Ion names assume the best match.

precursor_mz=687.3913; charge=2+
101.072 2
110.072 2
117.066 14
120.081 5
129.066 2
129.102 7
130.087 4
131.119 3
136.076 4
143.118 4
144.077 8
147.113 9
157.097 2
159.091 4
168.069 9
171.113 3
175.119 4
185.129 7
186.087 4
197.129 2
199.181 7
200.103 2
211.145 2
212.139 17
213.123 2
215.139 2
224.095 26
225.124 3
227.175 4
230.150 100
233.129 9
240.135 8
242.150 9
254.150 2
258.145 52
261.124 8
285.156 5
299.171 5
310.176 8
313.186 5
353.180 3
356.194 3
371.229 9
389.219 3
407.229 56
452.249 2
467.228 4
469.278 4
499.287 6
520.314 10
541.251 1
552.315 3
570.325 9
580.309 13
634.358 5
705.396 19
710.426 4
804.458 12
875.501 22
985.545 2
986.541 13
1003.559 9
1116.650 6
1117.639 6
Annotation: [(147.11, "y1"), (310.18, "y2"), (407.23, "y3"), (520.31, "y4"), (634.36, "y5"), (705.40, "y6"), (804.46, "y7"), (875.50, "y8"), (1003.56, "y9"), (1116.65, "y10"), (258.15, "b2"), (371.23, "b3"), (499.29, "b4"), (570.33, "b5"), (129.10, "y1-H2O"), (130.09, "y1-NH3"), (389.22, "y3-H2O"), (986.54, "y9-NH3"), (240.14, "b2-H2O"), (552.32, "b5-H2O"), (117.07, "a1"), (230.15, "a2"), (143.12, "internal-AV-CO"), (171.11, "internal-AV"), (186.09, "internal-AN"), (199.18, "internal-LL-CO"), (200.10, "internal-QA"), (211.15, "internal-LP"), (227.18, "internal-LL"), (233.13, "internal-PY-CO"), (242.15, "internal-LQ"), (261.12, "internal-PY"), (285.16, "internal-VAN"), (299.17, "internal-QAV"), (313.19, "internal-LQA"), (356.19, "internal-AVAN"), (101.07, "immonium Q"), (136.08, "immonium Y")]
Top hit: [+57.0215]-SLLQAVANLPYK
Confidence in the match: 0.70
Precursor neutral mass: 1372.768 Da

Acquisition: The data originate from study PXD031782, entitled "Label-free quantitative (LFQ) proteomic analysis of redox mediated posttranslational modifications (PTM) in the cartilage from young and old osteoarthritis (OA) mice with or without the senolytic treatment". Sample from Mus musculus. The study asks whether intra-articular senolytic treatment (UBX0101, a p53/MDM2 interaction inhibitor) changes oxidative post-translational modifications (advanced glycation and lipoxidation end products) and protein abundance in knee joint cartilage of young and aged mice with surgically induced osteoarthritis. Young (10 week) and aged (19 month) male mice received anterior cruciate ligament transection and then vehicle or UBX0101 injections, and cartilage proteins were analysed by label-free proteomics. Recorded for this sample: strain: C57BL/6; material: knee joint cartilage; health: osteoarthritis (anterior cruciate ligament transection). The protein sample was treated with trypsin for digestion. These spectra were measured on Q Exactive HF.